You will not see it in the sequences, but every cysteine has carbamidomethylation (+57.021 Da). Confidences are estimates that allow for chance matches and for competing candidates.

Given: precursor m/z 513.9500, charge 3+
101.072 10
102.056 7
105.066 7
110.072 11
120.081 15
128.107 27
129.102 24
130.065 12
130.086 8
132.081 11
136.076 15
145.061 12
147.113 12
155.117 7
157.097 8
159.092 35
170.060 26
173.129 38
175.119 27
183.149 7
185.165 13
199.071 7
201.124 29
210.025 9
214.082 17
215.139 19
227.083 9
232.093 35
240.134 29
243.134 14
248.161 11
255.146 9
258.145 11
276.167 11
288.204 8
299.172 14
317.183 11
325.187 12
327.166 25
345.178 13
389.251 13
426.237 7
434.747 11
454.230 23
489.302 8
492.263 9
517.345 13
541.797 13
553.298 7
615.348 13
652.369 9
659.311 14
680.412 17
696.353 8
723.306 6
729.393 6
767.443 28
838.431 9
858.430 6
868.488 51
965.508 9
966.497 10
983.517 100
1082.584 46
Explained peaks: y1 175.119, y2 288.204, y3 389.251, y4 517.345, y5 680.412, y6 767.443, y7 868.488, y7^2 434.747, y8 983.517, y8^2 492.263, y9 1082.584, y9^2 541.797, b2 201.124, b3 258.145, b4 345.178, y7-NH3^2 426.237, y8-H2O 965.508, y8-NH3 966.497, b3-H2O 240.134, b4-H2O 327.166, a2 173.129, a4 317.183, int SG 145.061, int SGS-H2O 214.082, int TL 215.139, int SGS 232.093, immonium Y 136.076
Likeliest peptide: ISGSLVDTSYKTLR (confidence 99%)
Modified residues: none
Molecular formula: C67H114N18O23
Calculated mass: 1538.8304 Da
Precursor mass error: -1.5 ppm
Protein match: Nucleoporin NDC1 (NDC1, Q9BTX1)

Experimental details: Taxonomy: Homo sapiens. Recorded for this sample: material: ejaculated spermatozoa. Cleaved with trypsin. Spectra were acquired by HCD fragmentation.